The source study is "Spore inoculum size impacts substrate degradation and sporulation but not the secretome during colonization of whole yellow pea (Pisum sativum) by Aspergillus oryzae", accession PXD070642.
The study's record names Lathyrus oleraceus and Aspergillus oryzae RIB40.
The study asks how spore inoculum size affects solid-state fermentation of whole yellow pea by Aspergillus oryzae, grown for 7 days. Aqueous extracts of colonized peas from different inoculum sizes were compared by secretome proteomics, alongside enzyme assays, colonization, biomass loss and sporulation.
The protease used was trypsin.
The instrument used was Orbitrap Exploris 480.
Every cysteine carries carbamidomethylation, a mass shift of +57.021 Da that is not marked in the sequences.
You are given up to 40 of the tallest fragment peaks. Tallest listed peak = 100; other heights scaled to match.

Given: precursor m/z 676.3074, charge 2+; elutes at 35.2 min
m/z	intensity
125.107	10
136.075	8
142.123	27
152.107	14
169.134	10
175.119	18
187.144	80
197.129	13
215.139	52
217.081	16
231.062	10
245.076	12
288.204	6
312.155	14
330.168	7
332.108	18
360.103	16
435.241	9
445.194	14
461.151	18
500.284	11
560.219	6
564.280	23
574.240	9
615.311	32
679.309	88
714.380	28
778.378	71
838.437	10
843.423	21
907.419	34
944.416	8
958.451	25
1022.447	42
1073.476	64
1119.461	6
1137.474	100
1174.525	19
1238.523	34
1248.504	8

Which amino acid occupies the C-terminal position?
R = arginine.

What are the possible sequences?
LTDDEVDEM(ox)IR
Assignment confidence: 99%

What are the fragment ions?
y1 at 175.119, a2 at 187.144, b2-H2O at 197.129, b2 at 215.139, internal-TD at 217.081, internal-DD at 231.062, internal-DE at 245.076, y2 at 288.204, b3-H2O at 312.155, b3 at 330.168, internal-TDD at 332.108, internal-DDE at 360.103, y3 at 435.241, b4 at 445.194, internal-TDDE at 461.151, y4-CH4SO at 500.284, y4 at 564.280, b5 at 574.240, y5-CH4SO at 615.311, y5 at 679.309, y6-CH4SO at 714.380, y6 at 778.378, y7-CH4SO at 843.423, y7 at 907.419, y8-CH4SO at 958.451, y8 at 1022.447, y9-CH4SO at 1073.476, y9-H2O at 1119.461, y9 at 1137.474, y10-CH4SO at 1174.525, y10 at 1238.523